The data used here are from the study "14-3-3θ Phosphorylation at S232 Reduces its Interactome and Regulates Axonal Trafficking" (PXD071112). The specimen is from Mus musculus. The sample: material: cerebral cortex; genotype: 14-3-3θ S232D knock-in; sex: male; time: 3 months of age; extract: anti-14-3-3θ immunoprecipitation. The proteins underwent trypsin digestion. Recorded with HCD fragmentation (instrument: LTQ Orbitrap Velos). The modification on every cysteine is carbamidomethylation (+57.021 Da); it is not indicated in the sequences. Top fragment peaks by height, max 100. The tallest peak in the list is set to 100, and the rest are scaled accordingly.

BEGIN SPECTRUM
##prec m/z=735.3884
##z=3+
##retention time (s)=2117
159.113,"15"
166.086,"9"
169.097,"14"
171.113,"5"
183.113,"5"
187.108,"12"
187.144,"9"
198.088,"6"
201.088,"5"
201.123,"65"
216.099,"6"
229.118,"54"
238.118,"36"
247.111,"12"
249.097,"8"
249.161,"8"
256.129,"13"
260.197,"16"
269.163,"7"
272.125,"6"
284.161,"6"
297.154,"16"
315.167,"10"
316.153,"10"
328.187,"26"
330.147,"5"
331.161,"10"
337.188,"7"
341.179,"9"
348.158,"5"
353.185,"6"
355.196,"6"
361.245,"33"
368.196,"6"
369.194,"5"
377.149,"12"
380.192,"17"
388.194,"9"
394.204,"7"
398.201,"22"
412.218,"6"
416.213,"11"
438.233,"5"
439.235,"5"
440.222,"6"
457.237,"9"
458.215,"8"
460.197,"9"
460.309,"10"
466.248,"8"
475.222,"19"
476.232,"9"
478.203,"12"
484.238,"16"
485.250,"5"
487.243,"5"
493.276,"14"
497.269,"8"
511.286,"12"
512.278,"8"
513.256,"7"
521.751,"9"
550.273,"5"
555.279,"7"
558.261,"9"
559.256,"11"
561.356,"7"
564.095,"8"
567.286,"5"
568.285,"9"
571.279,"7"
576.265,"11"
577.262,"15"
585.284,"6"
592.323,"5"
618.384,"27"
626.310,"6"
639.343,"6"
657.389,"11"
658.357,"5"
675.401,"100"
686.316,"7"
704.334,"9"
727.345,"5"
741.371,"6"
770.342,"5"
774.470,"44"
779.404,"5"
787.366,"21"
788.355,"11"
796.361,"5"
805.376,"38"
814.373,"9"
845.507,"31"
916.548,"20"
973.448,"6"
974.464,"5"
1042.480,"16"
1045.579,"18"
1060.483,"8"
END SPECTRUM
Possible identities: no peptide assigned
Measured neutral mass: 2203.143 Da